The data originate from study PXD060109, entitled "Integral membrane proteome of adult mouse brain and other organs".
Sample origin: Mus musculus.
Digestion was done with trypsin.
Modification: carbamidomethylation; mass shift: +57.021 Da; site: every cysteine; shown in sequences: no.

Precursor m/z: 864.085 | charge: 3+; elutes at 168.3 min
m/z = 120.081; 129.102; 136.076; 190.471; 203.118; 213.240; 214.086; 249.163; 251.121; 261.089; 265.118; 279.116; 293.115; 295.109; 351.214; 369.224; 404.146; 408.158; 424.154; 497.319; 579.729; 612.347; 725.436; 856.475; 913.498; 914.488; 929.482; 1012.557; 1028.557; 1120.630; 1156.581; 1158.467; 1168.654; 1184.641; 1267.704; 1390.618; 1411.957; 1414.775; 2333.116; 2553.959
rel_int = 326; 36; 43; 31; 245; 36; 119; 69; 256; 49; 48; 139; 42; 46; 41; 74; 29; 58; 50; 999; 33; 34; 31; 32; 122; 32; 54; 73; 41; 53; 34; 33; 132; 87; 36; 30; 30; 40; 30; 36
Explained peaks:
120.08  immonium F
129.10  y1-H2O
136.08  immonium Y
249.16  y4 2+
251.12  a2
261.09  int. ME
265.12  int. EY-CO
279.12  b2
293.12  int. EY
351.21  int. PPR
408.16  b3
424.15  int. MEY
497.32  y4
612.35  y5
725.44  y6
856.48  y7
913.50  y8
1012.56  y9
1156.58  y20 2+
1158.47  b9-H2O
1168.65  y11
1267.70  y12
1414.78  y13
Candidates, best first:
* FMEYEM(ox)DLTFVGVVGMLDPPRK: probable
Mods: oxidation on M6; Matched intensity: 73%; Bond coverage: 11 of 21; Neutral mass: 2589.233 Da